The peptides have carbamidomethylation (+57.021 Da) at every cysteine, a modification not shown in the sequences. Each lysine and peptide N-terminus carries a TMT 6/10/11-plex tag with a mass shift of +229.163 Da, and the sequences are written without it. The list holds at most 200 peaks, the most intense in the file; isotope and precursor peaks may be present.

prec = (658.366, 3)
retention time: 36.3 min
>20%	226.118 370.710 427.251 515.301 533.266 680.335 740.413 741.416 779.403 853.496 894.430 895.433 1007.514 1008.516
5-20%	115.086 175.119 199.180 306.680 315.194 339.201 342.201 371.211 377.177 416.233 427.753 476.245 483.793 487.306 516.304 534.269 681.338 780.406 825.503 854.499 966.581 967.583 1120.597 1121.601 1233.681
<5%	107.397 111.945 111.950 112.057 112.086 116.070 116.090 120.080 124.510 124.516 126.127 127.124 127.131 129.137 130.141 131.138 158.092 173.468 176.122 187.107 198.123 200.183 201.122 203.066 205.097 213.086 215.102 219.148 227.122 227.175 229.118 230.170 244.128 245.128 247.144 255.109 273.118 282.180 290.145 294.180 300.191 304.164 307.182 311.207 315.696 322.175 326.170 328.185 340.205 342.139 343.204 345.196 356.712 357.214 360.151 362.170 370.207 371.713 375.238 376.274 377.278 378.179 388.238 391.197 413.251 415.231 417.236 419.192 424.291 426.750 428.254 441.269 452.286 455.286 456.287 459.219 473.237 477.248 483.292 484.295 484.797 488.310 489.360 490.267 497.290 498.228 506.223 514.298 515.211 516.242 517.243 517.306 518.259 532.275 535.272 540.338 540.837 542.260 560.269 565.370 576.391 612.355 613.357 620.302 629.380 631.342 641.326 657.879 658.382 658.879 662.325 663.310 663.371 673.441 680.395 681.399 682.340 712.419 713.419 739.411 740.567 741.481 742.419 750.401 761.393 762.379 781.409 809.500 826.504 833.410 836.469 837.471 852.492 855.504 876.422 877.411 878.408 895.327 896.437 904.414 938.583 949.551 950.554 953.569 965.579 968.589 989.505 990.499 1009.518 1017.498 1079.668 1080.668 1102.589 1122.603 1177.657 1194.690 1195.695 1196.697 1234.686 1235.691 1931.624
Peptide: DAVPQLLIDVFGVSDR, 0.99
PTMs: only the fixed ones
Molecular formula: C86[13C]4H146N21[15N]O27
Calculated monoisotopic mass: 1972.0832 Da
Explained intensity: 84%
Backbone bonds with an ion: 15 of 15
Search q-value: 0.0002
Organism: Chaetomium thermophilum
Measured neutral mass: 1972.076 Da
Order not shown by the fragments: none
Peak identities:
112.086,imm R-NH3
120.080,imm F
126.127,reporter ion
127.124,reporter ion
127.131,reporter ion
129.137,reporter ion
130.141,reporter ion
131.138,reporter ion
158.092,y1-NH3
175.119,y1
176.122,y1 M+1
187.107,int VS
198.123,int PQ-CO
199.180,int LL-CO
200.183,int LL-CO M+1
201.122,int ID-CO
203.066,int SD
205.097,int FG
215.102,int DV
219.148,int VF-CO
226.118,int PQ
227.122,int PQ M+1
227.175,int LL
229.118,int ID
230.170,tag ion
244.128,int GVS
247.144,int VF
273.118,y2-NH3
290.145,y2
304.164,int VFG
328.185,int IDV
339.201,int PQL
340.205,int PQL M+1
342.201,int LID
343.204,int LID M+1
345.196,b1
360.151,y3-NH3
362.170,int DVF
377.177,y3
378.179,y3 M+1
388.238,a2
391.197,int FGVS
416.233,b2
417.236,b2 M+1
419.192,int DVFG
441.269,int LIDV
452.286,int PQLL
455.286,int LLID
456.287,int LLID M+1
459.219,y4-NH3
476.245,y4
477.248,y4 M+1
487.306,a3
488.310,a3 M+1
497.290,b3-H2O
515.301,b3
516.242,y5-NH3
516.304,b3 M+1
517.243,y5-NH3 M+1
517.306,b3 M+2
533.266,y5
534.269,y5 M+1
535.272,y5 M+2
565.370,int PQLLI
612.355,b4
613.357,b4 M+1
662.325,y6-H2O
663.310,y6-NH3
680.335,y6
680.395,int PQLLID
681.338,y6 M+1
681.399,int PQLLID M+1
682.340,y6 M+2
712.419,a5
713.419,a5 M+1
740.413,b5
741.416,b5 M+1
742.419,b5 M+2
761.393,y7-H2O
762.379,y7-NH3
779.403,y7
780.406,y7 M+1
781.409,y7 M+2
825.503,a6
826.504,a6 M+1
836.469,b6-NH3
837.471,b6-NH3 M+1
853.496,b6
854.499,b6 M+1
855.504,b6 M+2
876.422,y8-H2O
877.411,y8-NH3
878.408,y8-NH3 M+1
894.430,y8
895.433,y8 M+1
896.437,y8 M+2
938.583,a7
949.551,b7-NH3
950.554,b7-NH3 M+1
966.581,b7
967.583,b7 M+1
968.589,b7 M+2
989.505,y9-H2O
990.499,y9-H2O M+1
1007.514,y9
1008.516,y9 M+1
1009.518,y9 M+2
1079.668,b8
1080.668,b8 M+1
1102.589,y10-H2O
1120.597,y10
1121.601,y10 M+1
1122.603,y10 M+2
1177.657,b9-NH3
1194.690,b9
1195.695,b9 M+1
1196.697,b9 M+2
1233.681,y11
1234.686,y11 M+1
1235.691,y11 M+2

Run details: The sample derives from Thermochaetoides thermophila. Sample details: strain: CGMCC 3.17990; material: mycelium; medium: CCM medium; time: 3 days growth; temperature: 30, 50 and 55 °C mixed in one TMT set; fraction: 9. Protein digestion was performed with trypsin. Spectra were acquired by HCD fragmentation; the instrument was Q Exactive Plus.